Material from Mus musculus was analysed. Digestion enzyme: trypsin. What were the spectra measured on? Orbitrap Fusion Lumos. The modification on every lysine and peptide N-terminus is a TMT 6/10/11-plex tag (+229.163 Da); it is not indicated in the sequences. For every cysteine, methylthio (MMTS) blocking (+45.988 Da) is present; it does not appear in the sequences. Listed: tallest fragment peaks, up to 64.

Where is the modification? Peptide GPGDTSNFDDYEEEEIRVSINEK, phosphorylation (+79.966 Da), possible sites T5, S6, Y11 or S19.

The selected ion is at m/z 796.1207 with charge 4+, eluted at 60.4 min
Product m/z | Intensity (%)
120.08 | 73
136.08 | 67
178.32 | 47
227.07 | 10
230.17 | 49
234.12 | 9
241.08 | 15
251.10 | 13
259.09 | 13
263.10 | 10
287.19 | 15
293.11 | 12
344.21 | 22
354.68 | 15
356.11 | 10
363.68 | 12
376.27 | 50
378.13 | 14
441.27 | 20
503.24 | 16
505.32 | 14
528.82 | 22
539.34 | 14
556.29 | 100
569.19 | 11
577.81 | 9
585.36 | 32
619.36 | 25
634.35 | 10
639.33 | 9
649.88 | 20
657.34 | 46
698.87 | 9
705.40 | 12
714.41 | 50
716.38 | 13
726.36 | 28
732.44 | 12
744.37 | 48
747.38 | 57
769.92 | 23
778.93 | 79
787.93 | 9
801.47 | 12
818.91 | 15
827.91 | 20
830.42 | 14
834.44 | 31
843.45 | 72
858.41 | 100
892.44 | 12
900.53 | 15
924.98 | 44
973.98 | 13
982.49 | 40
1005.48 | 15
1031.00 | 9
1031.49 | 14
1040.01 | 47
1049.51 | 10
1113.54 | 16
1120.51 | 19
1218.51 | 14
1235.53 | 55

A modification at S19 accounts for y8 2+ at 634.35, y11 2+ at 827.91 and y12 2+ at 892.44, whereas one at Y11 does not. b6 at 744.37, b7 at 858.41 and b10 at 1235.53 can be explained by S19 but not by S6. b6 at 744.37, b7 at 858.41 and b10 at 1235.53: consistent with S19, not with T5. The modification is assigned to S19: GPGDTSNFDDYEEEEIRVS(+79.97)INEK.

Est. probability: 99%
Identified fragments: 120.08 is F immonium, 136.08 is Y immonium, 230.17 is tag ion, 241.08 is int. EE-H2O, 259.09 is int. EE, 263.10 is int. FD, 287.19 is b1, 293.11 is int. YE, 376.27 is y1, 378.13 is int. FDD, 441.27 is b3, 505.32 is y2, 528.82 is y7-H3PO4 2+, 556.29 is b4, 577.81 is y7 2+, 585.36 is y8-H3PO4 2+, 619.36 is y3, 634.35 is y8 2+, 639.33 is b5-H2O, 649.88 is y9-H3PO4 2+, 657.34 is b5, 698.87 is y9 2+, 714.41 is y10-H3PO4 2+, 716.38 is a6, 726.36 is b6-H2O, 732.44 is y4, 744.37 is b6, 778.93 is y11-H3PO4 2+, 801.47 is y5-H3PO4, 818.91 is y11-H2O 2+, 827.91 is y11 2+, 830.42 is a7, 843.45 is y12-H3PO4 2+, 858.41 is b7, 892.44 is y12 2+, 900.53 is y6-H3PO4, 924.98 is y13-H3PO4 2+, 982.49 is y14-H3PO4 2+, 1005.48 is b8, 1040.01 is y15-H3PO4 2+, 1113.54 is y16-H3PO4 2+, 1120.51 is b9, 1218.51 is b10-NH3, 1235.53 is b10